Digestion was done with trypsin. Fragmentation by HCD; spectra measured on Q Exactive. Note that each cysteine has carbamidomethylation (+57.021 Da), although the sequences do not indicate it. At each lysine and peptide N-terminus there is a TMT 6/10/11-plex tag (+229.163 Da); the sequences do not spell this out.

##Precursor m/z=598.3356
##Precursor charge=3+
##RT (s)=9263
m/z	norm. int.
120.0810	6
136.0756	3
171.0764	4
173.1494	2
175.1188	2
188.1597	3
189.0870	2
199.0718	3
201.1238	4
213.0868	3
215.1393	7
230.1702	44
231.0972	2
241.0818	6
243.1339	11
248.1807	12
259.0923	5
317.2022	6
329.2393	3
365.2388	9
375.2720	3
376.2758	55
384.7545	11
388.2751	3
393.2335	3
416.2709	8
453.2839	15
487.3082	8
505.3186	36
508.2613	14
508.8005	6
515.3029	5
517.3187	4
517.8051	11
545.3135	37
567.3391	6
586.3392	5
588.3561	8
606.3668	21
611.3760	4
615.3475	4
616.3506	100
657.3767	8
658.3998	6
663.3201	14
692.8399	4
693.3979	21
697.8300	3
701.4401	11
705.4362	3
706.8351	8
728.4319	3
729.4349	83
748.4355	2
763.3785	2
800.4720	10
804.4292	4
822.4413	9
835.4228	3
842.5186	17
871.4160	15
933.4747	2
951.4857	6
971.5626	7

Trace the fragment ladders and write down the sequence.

Precursor m/z 598.3356 at 3+ works out to 1791.985 Da neutral mass.

Series: y; read from: C-terminus; start: water plus a proton (19.018):
y1 376.2758: +357.2580 = K(+229.16)
y2 505.3186: +129.0428 = E
y3 606.3668: +101.0482 = T
y4 693.3979: +87.0311 = S
y5 822.4413: +129.0434 = E
y6 951.4857: +129.0444 = E
Step from the final y ion to the whole peptide (MH+): 841.51 = a gap that this step does not resolve

In the b series, reading runs from the N-terminus and begins at a proton (1.007):
b1 317.2022: +316.1949 = S with the terminal +229.16
b2 416.2709: +99.0687 = V
b3 545.3135: +129.0426 = E
b4 616.3506: +71.0371 = A
b5 729.4349: +113.0843 = L/I
b6 842.5186: +113.0837 = L/I
b7 971.5626: +129.0440 = E

The sequence assigned to this spectrum is SVEAILEESTEK, and its computed mass is 1791.987 Da. Caveat: nothing in these steps tells L from I.

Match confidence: almost certain, 99%
Interpreted peaks: 376.2758 y1 | 505.3186 y2 | 606.3668 y3 | 693.3979 y4 | 822.4413 y5 | 951.4857 y6 | 317.2022 b1 | 416.2709 b2 | 545.3135 b3 | 616.3506 b4 | 729.4349 b5 | 842.5186 b6 | 971.5626 b7 | 487.3082 y2-H2O | 588.3561 y3-H2O | 804.4292 y5-H2O | 933.4747 y6-H2O | 388.2751 a2 | 517.3187 a3 | 701.4401 a5 | 171.0764 internal ST-H2O | 189.0870 internal ST | 213.0868 internal TE-H2O | 215.1393 internal LE-CO | 231.0972 internal TE | 241.0818 internal EE-H2O | 243.1339 internal LE | 259.0923 internal EE | 230.1702 intact tag